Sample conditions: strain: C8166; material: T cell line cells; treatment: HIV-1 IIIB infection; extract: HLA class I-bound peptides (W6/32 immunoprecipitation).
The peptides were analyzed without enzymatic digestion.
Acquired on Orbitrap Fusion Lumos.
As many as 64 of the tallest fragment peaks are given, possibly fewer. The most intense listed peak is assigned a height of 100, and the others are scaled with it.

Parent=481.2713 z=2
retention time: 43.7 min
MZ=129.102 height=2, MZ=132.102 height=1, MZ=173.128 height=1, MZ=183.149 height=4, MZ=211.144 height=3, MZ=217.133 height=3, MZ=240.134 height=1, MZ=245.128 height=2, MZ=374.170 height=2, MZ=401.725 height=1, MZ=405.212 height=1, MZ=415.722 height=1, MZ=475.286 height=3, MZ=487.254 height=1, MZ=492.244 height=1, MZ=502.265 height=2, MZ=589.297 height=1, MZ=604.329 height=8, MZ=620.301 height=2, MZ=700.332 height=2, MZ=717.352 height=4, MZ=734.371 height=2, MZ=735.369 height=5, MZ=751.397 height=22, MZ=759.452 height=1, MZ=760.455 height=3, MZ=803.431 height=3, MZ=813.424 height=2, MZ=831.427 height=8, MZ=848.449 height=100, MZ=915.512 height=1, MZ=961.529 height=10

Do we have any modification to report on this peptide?
Negative.

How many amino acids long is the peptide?
Number of residues: 8.

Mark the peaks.
132.10 y1+ +L, 475.29 y4+ +KSQ, 604.33 y5+ +E, 751.40 y6+ +F, 848.45 y7+ +P, 211.14 b2+ +LP, 487.25 b4+ +FE, 415.72 b7++ +KSQ, 734.37 y6-NH3+, 831.43 y7-NH3+, 183.15 a2+, 961.53 prec+, 217.13 int PF-CO, 245.13 int PF, 374.17 int PFE, 405.21 int FEK, 492.24 int FEKS, 502.27 int PFEK, 589.30 int PFEKS, 717.35 int PFEKSQ

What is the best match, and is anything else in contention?
LPFEKSQL (near certain)

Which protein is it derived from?
NEDD4-like E3 ubiquitin-protein ligase WWP2 (WWP2, O00308), residues 13 to 20.

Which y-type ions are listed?
y1, y4, y5, y6 and y7.

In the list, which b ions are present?
b2, b4 and b7.

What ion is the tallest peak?
The peak at m/z 848.449 belongs to y7+, i.e. the last 7 residues (PFEKSQL), charge 1+.